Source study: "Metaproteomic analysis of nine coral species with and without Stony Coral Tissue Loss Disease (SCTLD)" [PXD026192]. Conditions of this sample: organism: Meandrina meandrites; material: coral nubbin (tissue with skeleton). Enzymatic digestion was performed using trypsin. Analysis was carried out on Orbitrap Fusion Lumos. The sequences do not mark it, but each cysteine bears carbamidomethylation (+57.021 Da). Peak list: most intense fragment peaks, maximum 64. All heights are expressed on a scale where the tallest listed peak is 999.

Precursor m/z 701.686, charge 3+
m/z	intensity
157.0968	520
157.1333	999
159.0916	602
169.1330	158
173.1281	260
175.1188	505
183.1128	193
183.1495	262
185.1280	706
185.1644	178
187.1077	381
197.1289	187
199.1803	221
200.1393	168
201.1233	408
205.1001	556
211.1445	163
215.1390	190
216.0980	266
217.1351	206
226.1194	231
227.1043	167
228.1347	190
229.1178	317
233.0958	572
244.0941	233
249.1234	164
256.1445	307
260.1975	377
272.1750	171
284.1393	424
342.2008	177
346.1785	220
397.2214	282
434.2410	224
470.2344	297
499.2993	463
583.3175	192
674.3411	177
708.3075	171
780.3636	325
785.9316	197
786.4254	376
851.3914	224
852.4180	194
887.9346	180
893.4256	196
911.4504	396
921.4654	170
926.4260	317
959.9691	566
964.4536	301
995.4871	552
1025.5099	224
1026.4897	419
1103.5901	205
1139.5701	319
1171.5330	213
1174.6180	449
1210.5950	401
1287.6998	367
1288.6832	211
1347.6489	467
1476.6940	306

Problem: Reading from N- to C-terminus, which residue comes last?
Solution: K, that is, lysine.

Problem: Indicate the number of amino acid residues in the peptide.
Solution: Peptide length = 19 residues.

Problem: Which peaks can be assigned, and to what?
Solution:
  260.20 y2
  911.45 y7
  1026.49 y8
  1139.57 y9
  1210.60 y10
  1347.65 y11
  674.34 y11^2
  1476.69 y12
  852.42 y14^2
  887.93 y15^2
  959.97 y17^2
  995.49 y18^2
  185.13 b2
  157.13 a2
  216.10 int. AGS

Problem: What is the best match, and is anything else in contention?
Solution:
1) IAGSANLEHAIDYMLDELK: secure